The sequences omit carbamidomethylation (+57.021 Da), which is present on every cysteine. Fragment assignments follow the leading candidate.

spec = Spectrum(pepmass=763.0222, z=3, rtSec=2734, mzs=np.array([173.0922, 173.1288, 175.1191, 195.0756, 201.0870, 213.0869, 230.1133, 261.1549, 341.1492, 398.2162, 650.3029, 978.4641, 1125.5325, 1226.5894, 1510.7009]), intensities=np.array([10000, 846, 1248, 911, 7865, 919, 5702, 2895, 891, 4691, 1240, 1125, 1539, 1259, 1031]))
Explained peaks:
  261.1549 y2
  398.2162 y3
  650.3029 y5
  978.4641 y8
  1125.5325 y9
  1226.5894 y10
  1510.7009 y12
  201.0870 b2
  173.0922 a2
  230.1133 int TQ
Candidate: AETQEAFFHTFNTLHDHNK
P(correct): 90%
PTMs: none
Calculated monoisotopic mass: 2286.0454 Da
Mass error: -0.3 ppm
Intensity explained: 89%
Bonds covered: 8 of 18
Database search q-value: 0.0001
Protein match: Chromosomal replication initiator protein DnaA (dnaA, A0ACD4B6B5)
Observed mass: 2286.045 Da
Residues whose order the peaks leave open: A1-E2, T3-F7, F8-H9, N12-L14, H15-D16, N18-K19

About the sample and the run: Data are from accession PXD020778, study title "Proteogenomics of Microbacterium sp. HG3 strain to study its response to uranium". Sample from Microbacterium sp. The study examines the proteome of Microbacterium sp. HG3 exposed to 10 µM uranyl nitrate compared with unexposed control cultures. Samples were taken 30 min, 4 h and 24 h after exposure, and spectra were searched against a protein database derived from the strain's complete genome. The sample: strain: HG3. The digestion used trypsin. Acquisition was done on Q Exactive HF.